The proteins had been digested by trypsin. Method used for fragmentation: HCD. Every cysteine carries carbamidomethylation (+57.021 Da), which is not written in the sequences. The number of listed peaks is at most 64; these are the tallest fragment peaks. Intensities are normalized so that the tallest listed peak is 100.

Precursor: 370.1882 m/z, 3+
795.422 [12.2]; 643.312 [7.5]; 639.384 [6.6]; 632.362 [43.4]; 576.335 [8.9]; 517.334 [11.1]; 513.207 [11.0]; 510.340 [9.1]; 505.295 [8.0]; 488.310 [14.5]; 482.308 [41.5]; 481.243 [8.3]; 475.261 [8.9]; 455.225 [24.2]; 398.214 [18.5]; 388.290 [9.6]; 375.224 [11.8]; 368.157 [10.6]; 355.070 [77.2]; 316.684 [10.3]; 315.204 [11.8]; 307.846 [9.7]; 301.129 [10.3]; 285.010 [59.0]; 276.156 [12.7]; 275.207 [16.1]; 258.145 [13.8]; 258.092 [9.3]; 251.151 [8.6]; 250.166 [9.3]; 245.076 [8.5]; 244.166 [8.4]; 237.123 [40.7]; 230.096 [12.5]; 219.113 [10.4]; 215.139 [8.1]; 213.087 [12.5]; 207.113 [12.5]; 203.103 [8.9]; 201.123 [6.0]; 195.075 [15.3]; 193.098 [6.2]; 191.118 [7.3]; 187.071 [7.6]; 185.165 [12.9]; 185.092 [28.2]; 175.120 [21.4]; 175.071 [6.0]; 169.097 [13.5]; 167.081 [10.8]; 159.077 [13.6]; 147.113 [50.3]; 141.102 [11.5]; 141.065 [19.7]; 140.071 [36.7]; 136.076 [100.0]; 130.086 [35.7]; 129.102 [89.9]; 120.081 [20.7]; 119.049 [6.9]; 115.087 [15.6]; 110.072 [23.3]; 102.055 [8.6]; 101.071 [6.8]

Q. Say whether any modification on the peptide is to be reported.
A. No, none.

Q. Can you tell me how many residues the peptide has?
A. 10 residues long.

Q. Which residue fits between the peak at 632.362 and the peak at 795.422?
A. The gap is 163.060, which matches tyrosine (Y), residue mass 163.063.

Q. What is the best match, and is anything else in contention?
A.
1. PDTYIGSVEK (confident)

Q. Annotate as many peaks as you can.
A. imm(E) at 102.055 | y1-H2O at 129.102 | y1-NH3 at 130.086 | imm(Y) at 136.076 | y1 at 147.113 | a2 at 185.092 | b2-H2O at 195.075 | b2 at 213.087 | y2-H2O at 258.145 | y2 at 276.156 | y6(2+) at 316.684 | y3 at 375.224 | y7(2+) at 398.214 | y6 at 632.362 | y7 at 795.422

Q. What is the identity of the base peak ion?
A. The peak at m/z 136.076 is the ion imm(Y), which here means the immonium ion of tyrosine.

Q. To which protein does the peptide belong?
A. DNA topoisomerase 2 (TOP2, P87078, Candida albicans), residues 75 to 84; number of other genes with the same peptide: 1.

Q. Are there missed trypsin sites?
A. Missed cleavages: none.

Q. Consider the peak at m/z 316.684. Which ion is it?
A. It is y6(2+) at m/z 316.684: the last 6 residues (IGSVEK), charge 2+.